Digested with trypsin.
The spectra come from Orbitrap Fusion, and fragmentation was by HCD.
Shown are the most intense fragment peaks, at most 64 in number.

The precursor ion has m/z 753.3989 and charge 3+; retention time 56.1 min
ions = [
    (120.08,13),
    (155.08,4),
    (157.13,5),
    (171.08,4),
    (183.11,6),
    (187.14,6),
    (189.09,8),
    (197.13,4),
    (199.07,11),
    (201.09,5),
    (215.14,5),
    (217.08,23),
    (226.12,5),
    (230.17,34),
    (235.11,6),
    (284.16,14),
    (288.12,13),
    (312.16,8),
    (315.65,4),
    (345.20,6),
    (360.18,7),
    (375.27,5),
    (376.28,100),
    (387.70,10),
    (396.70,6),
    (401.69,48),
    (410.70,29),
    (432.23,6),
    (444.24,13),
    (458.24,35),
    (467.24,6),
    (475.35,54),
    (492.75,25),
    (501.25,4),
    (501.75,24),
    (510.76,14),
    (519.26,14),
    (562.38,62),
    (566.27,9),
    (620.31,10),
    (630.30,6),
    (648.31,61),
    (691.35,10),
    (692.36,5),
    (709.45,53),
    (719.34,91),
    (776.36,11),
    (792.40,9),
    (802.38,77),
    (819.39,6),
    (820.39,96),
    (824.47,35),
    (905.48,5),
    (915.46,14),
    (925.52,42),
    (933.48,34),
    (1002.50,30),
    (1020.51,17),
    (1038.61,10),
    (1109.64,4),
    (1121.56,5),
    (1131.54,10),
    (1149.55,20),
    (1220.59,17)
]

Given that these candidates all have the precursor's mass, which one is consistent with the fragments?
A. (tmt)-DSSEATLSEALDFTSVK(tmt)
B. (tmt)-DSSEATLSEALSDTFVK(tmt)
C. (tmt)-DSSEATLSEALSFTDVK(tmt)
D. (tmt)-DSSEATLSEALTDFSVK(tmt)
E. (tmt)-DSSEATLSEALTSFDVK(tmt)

D.

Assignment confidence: 0.99
Peak identities:
- y1, 376.28
- b6, 820.39
- b5, 719.34
- b6-H2O, 802.38
- y3, 562.38
- b4, 648.31
- y2, 475.35
- y4, 709.45
- y6, 925.52
- y5, 824.47
- intact tag, 230.17
- b7, 933.48
- b8-H2O, 1002.50
- internal SE, 217.08
- b9, 1149.55
- b8, 1020.51
- b10, 1220.59
- b7-H2O, 915.46
- b3, 519.26
- immonium F, 120.08
- internal SEA, 288.12
- internal SE-H2O, 199.07
- b9-H2O, 1131.54
- y7, 1038.61
- a4, 620.31
- a5, 691.35
- a6, 792.40
- internal SE-CO, 189.09
- internal TL-CO, 187.14
- b1, 345.20
- b2, 432.23
- b4-H2O, 630.30
- internal FS, 235.11
- internal TL, 215.14
- a9, 1121.56
- y15-NH3++, 905.48
- internal EA, 201.09
- internal TL-H2O, 197.13
- b3-H2O, 501.25
- y8, 1109.64